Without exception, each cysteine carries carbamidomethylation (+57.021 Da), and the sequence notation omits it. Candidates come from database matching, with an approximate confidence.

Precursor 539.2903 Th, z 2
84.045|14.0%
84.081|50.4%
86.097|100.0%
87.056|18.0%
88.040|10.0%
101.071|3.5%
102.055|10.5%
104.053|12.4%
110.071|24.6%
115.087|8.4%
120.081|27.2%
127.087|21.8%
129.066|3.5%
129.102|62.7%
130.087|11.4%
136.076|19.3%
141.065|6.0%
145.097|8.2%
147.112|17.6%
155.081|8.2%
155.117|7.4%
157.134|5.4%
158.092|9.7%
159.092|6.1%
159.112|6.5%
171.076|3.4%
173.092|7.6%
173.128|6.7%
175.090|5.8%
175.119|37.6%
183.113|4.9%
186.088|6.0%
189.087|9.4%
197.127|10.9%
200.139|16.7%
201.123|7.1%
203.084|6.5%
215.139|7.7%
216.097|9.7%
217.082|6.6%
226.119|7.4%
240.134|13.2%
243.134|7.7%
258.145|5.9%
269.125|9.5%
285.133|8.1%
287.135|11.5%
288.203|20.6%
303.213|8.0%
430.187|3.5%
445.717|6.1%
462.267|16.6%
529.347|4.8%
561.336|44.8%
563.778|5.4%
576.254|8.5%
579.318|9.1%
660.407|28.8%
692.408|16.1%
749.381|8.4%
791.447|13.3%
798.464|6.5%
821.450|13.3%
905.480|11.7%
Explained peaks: 86.097: Imm-L/I; 561.336: y5; 175.119: y1; 660.407: y6; 288.203: y2; 87.056: Imm-N; 462.267: y4; 791.447: y7; 104.053: Imm-M; 905.480: y8; 287.135: b3; 158.092: y1-NH3; 269.125: b3-H2O; 145.097: a2; 155.081: b2-H2O; 173.092: b2
Candidates, best first:
1. ATNMVVSSLR: confident, 99%
Mods: none
Calculated monoisotopic mass: 1076.5648 Da
Precursor error: +1.1 ppm
Intensity explained: 39%
Backbone bonds with an ion: 7 of 9
Taxon: Dreissena polymorpha
Observed mass: 1076.566 Da
Residues the ladder does not order: A1-T2

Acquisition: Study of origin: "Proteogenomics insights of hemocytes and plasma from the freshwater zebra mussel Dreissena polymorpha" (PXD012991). Taxonomy: Dreissena polymorpha. Digest: trypsin. Spectra from Q Exactive.